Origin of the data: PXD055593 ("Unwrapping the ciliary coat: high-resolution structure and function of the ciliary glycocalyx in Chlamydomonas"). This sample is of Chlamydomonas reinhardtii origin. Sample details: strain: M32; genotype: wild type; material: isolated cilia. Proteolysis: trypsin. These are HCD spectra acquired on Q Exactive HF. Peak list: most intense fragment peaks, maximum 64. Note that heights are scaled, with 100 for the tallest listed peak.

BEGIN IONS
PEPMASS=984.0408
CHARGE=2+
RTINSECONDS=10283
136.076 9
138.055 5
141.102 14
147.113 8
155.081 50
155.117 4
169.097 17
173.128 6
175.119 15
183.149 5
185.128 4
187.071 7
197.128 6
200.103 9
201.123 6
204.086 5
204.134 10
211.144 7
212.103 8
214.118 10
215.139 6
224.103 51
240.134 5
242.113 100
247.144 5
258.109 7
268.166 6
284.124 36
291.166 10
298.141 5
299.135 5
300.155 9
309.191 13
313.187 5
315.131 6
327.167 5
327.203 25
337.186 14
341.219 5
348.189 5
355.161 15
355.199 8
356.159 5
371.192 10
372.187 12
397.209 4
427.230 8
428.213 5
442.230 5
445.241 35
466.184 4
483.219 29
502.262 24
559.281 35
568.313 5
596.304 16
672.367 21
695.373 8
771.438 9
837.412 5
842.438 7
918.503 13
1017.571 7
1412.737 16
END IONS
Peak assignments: int(PA-CO) 141.102, y1 147.113, b2 155.081, int(PA) 169.097, int(SL-CO) 173.128, int(LP-CO) 183.149, int(AD) 187.071, int(AQ) 200.103, int(SL) 201.123, y2 204.134, int(LP) 211.144, int(GGP) 212.103, a3 214.118, b3-H2O 224.103, b3 242.113, int(VF) 247.144, int(ADA) 258.109, int(PAD) 284.124, y3 291.166, int(GPGS) 299.135, int(AQI) 313.187, int(DAQ) 315.131, a4 327.203, b4-H2O 337.186, int(QIV) 341.219, y4 348.189, int(PADA) 355.161, b4 355.199, int(LPAD) 397.209, y5-H2O 427.230, y5-NH3 428.213, y5 445.241, int(PADAQ) 483.219, y6 502.262, y7 559.281, int(PADAQI) 596.304, y8 672.367, y9 771.438, b9 837.412, y10 918.503, y11 1017.571
Proposed sequence: PGSLPADAQIVFVLGGPGSGK
Confidence: 0.98
Lower-ranked matches: -
Elemental formula: C89H143N23O27; Error: +7.5 ppm; Cleavages seen: 15 of 20; Termini: one end was not made by the enzyme; Order not fixed by the main ion series: P1-G2, P5-Q9